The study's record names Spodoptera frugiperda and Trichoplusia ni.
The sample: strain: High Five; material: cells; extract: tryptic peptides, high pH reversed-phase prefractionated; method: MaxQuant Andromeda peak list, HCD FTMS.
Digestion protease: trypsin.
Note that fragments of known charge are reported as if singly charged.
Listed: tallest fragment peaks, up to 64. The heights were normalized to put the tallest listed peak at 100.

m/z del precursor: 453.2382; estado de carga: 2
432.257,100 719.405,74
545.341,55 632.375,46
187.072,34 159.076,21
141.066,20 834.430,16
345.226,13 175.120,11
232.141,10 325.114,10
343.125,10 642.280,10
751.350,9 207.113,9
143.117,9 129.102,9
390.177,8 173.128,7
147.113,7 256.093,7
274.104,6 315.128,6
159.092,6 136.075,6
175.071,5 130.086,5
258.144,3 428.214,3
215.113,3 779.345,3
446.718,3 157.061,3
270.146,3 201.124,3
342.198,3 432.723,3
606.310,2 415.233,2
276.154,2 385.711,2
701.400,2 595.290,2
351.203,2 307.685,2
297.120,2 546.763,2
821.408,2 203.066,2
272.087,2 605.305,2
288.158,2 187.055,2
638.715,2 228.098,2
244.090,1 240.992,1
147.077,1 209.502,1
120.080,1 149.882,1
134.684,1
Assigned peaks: y4 (432.257) | y7 (719.405) | y5 (545.341) | y6 (632.375) | b2 (187.072) | a2 (159.076) | y8 (834.430) | y3 (345.226) | y1 (175.120) | y2 (232.141) | b4-H2O (343.125) | internal-SI-CO (173.128) | b3-H2O (256.093) | b3 (274.104) | internal-SS (175.071) | internal-SLG (258.144) | y2-NH3 (215.113) | internal-SS-H2O (157.061) | internal-SSI-H2O (270.146) | internal-SI (201.124) | y4-NH3 (415.233) | y7-H2O (701.400) | y7-H2O 2+ (351.203) | y6-H2O 2+ (307.685) | internal-DS (203.066) | internal-SSI (288.158) | internal-SS-CO (147.077)
Candidate: ADSSISLGR
Est. probability: 0.99
Theoretical neutral mass: 904.4614 Da | Mass error: +0.5 ppm | From protein: tRNA (adenine(58)-N(1))-methyltransferase non-catalytic subunit TRM6 (LOC113492606, A0A7E5VCB6) | Position in protein: 27-35 | Organism: Trichoplusia ni | Neutral mass: 904.462 Da | Residues the ladder does not order: none